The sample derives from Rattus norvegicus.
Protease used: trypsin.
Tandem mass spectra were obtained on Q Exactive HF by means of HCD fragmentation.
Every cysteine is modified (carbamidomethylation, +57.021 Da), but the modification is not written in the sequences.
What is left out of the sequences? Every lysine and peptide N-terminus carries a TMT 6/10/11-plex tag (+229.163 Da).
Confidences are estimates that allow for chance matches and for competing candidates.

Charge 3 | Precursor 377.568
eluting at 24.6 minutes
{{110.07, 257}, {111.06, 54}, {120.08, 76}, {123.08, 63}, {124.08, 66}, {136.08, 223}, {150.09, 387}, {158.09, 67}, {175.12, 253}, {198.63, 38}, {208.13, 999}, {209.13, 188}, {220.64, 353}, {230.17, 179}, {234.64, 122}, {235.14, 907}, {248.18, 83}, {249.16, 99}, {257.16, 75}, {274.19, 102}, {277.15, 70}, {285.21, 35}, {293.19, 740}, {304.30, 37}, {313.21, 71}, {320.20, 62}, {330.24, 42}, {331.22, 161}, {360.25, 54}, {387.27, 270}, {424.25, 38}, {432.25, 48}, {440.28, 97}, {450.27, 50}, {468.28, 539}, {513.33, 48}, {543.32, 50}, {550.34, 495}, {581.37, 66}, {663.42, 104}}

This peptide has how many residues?
7 residues long.

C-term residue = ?
Arginine (R)

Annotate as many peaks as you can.
175.12 [y_1], 274.19 [y_2], 387.27 [y_3], 550.34 [y_4], 663.42 [y_5], 331.22 [b_1], 468.28 [b_2], 234.64 [b_2++], 581.37 [b_3], 158.09 [y_1-NH3], 257.16 [y_2-NH3], 450.27 [b_2-H2O], 440.28 [a_2], 110.07 [immonium H], 136.08 [immonium Y], 230.17 [whole tag]

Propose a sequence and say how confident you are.
THLYIVR
Est. probability: 99%

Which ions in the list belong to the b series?
b1, b2 and b3.

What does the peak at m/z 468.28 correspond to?
The ion at m/z 468.28 is b_2, corresponding to the first 2 residues (TH), charge 1+.

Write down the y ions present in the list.
y1, y2, y3, y4 and y5.